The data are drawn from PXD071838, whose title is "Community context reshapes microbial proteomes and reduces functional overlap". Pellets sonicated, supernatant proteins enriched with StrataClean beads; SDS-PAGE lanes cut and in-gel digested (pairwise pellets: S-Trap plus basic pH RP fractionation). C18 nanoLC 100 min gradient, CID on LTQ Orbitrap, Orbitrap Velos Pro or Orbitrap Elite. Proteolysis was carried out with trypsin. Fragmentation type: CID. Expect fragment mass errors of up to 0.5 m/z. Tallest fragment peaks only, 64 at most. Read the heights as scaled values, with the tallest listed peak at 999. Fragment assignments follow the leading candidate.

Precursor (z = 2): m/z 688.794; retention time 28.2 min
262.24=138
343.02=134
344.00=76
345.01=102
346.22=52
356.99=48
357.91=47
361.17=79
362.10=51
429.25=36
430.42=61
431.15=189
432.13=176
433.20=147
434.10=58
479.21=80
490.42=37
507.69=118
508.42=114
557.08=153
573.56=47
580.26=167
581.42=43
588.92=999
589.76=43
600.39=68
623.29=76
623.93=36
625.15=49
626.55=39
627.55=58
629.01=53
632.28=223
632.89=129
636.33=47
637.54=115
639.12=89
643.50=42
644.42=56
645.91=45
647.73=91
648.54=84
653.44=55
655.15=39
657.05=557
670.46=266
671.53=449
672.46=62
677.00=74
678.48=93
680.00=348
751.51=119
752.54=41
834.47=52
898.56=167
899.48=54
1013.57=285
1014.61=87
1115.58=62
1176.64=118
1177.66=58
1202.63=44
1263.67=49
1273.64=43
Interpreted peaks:
262.24  y2 +SR
508.42  y4 +M(ox)V
637.54  y5 +E
751.51  y6 +N
898.56  y7 +M(ox)
1013.57  y8 +D
507.69  y8(2+)
1176.64  y9 +Y
588.92  y9(2+)
1263.67  y10 +S
632.28  y10(2+)
1115.58  b9
1202.63  b10 +S
490.42  y4-18
680.00  precursor-18(2+)
752.54  y6+i
899.48  y7+i
1014.61  y8+i
1177.66  y9+i
Assignment: ISYDM(ox)NEM(ox)VSR, probability 0.99
Theoretical neutral mass: 1375.5748 Da
Matched intensity: 42%
Backbone bonds with an ion: 9 of 10
Protein: CoA-substrate-specific enzyme activase, putative (SAMN02745229_01675, A0A1M5YTH3)
Protein positions: 263-273
Precursor neutral mass: 1375.573 Da